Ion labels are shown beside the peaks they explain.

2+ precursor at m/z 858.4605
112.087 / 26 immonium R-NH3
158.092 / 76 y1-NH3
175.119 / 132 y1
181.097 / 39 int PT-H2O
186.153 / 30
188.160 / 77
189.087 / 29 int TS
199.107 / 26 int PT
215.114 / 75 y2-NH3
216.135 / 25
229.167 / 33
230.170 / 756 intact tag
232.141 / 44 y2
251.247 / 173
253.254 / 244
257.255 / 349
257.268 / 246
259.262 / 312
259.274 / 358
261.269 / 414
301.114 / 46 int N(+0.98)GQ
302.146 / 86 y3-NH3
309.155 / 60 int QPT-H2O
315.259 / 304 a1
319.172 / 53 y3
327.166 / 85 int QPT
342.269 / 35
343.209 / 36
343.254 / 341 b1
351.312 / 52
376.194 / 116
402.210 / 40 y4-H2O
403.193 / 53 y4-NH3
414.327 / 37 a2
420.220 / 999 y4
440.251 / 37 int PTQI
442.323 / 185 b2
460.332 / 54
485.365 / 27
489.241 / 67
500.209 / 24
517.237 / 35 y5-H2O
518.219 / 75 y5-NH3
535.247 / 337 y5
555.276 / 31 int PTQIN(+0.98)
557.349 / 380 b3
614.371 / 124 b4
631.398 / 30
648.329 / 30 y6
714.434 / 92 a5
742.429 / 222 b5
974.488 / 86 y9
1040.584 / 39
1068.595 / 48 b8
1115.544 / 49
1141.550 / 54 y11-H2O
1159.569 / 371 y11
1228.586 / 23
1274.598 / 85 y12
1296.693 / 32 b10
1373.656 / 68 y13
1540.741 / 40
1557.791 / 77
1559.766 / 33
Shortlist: {"(+229.16)-IVN(+0.98)GQPTQIN(+0.98)TSGR": "99%"}
Chemical formula: C69[13C]4H123N20[15N]O26
Cleavages seen: 11 of 13
Taxon: Mytilus galloprovincialis
Neutral mass: 1714.906 Da
Order not shown by the fragments: P6-Q8

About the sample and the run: Organism: Mytilus galloprovincialis. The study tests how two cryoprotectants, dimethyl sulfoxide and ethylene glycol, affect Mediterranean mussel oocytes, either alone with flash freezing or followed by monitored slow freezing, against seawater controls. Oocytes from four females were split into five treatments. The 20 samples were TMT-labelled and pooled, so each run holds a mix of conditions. Recorded for this sample: material: oocytes; multiplexed conditions: seawater control, DMSO 1.5 M, ethylene glycol 1.5 M, each cryoprotectant with flash freezing or monitored slow freezing; fraction: 3. Protease: trypsin. Instrument: LTQ Orbitrap Elite.